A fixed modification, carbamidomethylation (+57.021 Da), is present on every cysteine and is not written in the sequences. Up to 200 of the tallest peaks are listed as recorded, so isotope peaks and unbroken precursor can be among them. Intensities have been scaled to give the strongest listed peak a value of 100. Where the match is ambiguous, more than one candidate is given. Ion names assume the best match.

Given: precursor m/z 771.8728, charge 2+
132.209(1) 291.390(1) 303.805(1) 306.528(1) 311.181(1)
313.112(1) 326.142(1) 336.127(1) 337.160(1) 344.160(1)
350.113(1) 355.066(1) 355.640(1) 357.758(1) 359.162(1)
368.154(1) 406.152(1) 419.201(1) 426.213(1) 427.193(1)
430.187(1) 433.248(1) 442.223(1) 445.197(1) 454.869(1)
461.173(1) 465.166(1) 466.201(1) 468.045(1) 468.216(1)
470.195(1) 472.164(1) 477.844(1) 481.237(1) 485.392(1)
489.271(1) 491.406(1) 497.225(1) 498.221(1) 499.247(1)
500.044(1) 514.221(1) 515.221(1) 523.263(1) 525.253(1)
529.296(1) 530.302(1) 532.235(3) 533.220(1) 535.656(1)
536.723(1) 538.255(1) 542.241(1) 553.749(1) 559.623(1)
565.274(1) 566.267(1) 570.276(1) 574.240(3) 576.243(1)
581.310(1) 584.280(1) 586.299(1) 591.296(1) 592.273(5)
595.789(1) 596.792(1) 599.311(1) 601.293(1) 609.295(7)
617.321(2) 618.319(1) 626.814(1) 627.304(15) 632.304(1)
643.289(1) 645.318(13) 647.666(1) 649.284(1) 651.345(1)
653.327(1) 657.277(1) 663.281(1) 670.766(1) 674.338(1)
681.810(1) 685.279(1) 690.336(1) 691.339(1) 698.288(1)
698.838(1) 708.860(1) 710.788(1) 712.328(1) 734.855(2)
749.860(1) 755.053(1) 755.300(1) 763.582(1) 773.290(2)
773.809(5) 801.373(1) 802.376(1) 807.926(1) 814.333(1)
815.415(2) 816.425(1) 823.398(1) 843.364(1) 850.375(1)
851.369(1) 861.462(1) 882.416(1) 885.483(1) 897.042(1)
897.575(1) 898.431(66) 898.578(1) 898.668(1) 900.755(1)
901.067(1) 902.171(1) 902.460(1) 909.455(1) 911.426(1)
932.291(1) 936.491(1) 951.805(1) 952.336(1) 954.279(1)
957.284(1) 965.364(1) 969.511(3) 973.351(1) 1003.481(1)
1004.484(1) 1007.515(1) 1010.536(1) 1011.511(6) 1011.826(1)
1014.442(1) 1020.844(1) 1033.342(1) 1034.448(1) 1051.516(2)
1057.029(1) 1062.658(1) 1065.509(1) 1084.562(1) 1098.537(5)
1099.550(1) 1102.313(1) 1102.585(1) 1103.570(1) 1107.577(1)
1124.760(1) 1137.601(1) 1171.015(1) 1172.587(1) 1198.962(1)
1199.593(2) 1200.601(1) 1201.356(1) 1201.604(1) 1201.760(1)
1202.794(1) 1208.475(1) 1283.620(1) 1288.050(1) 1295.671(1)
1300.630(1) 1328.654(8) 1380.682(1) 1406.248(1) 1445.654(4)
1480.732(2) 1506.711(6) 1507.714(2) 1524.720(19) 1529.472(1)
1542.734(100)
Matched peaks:
m/z 406.152: y5
m/z 574.240: y7 +PA
m/z 801.373: y9 +AR
m/z 898.431: y10 +P
m/z 1011.511: y11 +I
m/z 1098.537: y12 +S
m/z 1199.593: y13 +T
m/z 1300.630: y14 +T
m/z 344.160: b5
m/z 445.197: b6 +T
m/z 532.235: b7 +S
m/z 645.318: b8 +I
m/z 969.511: b11 +PAR
m/z 1137.601: b13 +PA
m/z 1380.682: b16 +GEG
m/z 712.328: y8-18
m/z 591.296: y13-18^2
m/z 1283.620: y14-17
m/z 698.838: y16-18^2
m/z 734.855: y17-17^2
m/z 326.142: b5-18
m/z 427.193: b6-18
m/z 514.221: b7-18
m/z 627.304: b8-18
m/z 653.327: b15-18^2
m/z 617.321: a8
m/z 1542.734: p
m/z 515.221: b7-18+i
m/z 618.319: a8+i
m/z 802.376: y9+i
m/z 1099.550: y12+i
m/z 1200.601: y13+i
m/z 1201.604: y13+2i
Interpretation: GAGGTTSIPARPAGEGSG - strong, 90%
Mods: none; Elemental formula: C62H103N21O25; Monoisotopic mass: 1541.7434 Da; Error: -8.0 ppm; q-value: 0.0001; Protein: Proteasome subunit beta (PDIGIT_LOCUS2489, A0A9W4XQY2); Protein's organism: Periconia digitata; Observed mass: 1541.731 Da; Order not shown by the fragments: G1-G4, A10-R11, P12-A13, G14-G16, S17-G18

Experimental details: Sample organism: Periconia digitata. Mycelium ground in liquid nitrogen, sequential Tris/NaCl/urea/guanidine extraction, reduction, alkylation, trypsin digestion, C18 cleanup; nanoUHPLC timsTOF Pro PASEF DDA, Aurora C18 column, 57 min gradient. Sample details: strain: Y3 (CNCM I-4278); material: mycelium. The proteins underwent trypsin digestion. Measured on timsTOF Pro.